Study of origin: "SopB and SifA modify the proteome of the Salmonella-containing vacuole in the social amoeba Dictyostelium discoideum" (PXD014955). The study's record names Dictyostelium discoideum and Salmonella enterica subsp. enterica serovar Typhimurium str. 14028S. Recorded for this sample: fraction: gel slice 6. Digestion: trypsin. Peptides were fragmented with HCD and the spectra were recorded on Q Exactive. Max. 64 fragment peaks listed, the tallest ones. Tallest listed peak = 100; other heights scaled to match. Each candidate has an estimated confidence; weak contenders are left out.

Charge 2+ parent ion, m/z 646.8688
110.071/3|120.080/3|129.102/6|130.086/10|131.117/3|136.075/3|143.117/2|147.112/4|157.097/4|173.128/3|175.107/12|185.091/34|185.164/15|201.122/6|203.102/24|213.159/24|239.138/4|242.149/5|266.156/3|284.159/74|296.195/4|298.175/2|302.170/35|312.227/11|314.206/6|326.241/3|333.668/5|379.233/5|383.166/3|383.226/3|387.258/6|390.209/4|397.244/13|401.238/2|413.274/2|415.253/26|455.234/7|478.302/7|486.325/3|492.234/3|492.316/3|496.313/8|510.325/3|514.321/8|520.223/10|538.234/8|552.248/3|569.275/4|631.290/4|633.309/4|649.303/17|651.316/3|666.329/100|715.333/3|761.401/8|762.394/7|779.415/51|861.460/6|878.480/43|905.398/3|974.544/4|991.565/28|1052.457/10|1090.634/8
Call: TTVLVLPNGNHK 0.99
PTMs: none
Elemental formula: C57H97N17O17
Calculated monoisotopic mass: 1291.7248 Da
Precursor error: -1.4 ppm
Intensity explained: 86%
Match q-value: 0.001
Protein match: Proliferation-associated protein A (prlA, Q1ZXG4)
Measured neutral mass: 1291.723 Da
Order not shown by the fragments: G9-H11
Fragment annotation: y1 147.112 | y4 455.234 | y5 569.275 | y6 666.329 | y6²⁺ 333.668 | y7 779.415 | y7²⁺ 390.209 | y8 878.480 | y9 991.565 | y10 1090.634 | b2 203.102 | b3 302.170 | b4 415.253 | b5 514.321 | y1-H2O 129.102 | y1-NH3 130.086 | y5-NH3 552.248 | y6-NH3 649.303 | y8-NH3 861.460 | y9-NH3 974.544 | b2-H2O 185.091 | b3-H2O 284.159 | b4-H2O 397.244 | b5-H2O 496.313 | a2 175.107 | a4 387.258 | a5 486.325 | TV-CO internal 173.128 | VL-CO internal 185.164 | TV internal 201.122 | VL internal 213.159 | TVL-H2O internal 296.195 | VLV internal 312.227 | TVL internal 314.206 | LVL internal 326.241 | PNGN internal 383.166 | TVLV internal 413.274 | PNGNH internal 520.223 | imm H 110.071